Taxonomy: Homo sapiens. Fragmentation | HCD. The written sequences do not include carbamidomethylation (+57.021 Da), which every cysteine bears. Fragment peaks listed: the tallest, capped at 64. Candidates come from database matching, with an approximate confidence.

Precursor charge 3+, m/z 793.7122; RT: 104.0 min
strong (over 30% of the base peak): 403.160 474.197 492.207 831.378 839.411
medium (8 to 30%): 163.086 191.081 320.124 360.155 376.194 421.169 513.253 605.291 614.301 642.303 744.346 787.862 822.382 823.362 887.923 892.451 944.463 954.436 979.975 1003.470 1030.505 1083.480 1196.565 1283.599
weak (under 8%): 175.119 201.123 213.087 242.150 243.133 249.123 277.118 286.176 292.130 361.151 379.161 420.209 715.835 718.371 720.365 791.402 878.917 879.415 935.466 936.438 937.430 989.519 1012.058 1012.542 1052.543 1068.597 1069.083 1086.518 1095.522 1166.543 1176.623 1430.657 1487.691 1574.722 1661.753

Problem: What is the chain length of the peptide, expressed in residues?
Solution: Number of residues: 21.

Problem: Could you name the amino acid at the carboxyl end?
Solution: Residue: arginine (R).

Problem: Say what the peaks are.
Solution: a1 (163.086) | y1 (175.119) | b1 (191.081) | int LS (201.123) | int DP (213.087) | int LE (243.133) | int TAL (286.176) | a2 (292.130) | b2 (320.124) | y3 (376.194) | int SSGF (379.161) | b3-H2O (403.160) | y7²⁺ (420.209) | b3 (421.169) | b4-H2O (474.197) | b4 (492.207) | y4 (513.253) | b5 (605.291) | y5 (614.301) | y11²⁺ (642.303) | y12²⁺ (715.835) | b6 (718.371) | y13²⁺ (744.346) | y14²⁺ (787.862) | y7-NH3 (822.382) | y15²⁺ (831.378) | y7 (839.411) | y16-H2O²⁺ (878.917) | y16-NH3²⁺ (879.415) | y16²⁺ (887.923) | y17-H2O²⁺ (935.466) | y17²⁺ (944.463) | y8 (954.436) | y18²⁺ (979.975) | y19²⁺ (1030.505) | y9 (1083.480) | y20-NH3²⁺ (1086.518) | y10 (1196.565) | y11 (1283.599) | y12 (1430.657) | y13 (1487.691) | y14 (1574.722) | y15 (1661.753)

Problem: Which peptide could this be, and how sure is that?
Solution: [Carbamyl]-FETALLSSGFSLEDPQTHSNR 0.99

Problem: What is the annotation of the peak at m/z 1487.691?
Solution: The m/z 1487.691 peak is y13, meaning the last 13 residues (GFSLEDPQTHSNR), charge 1+.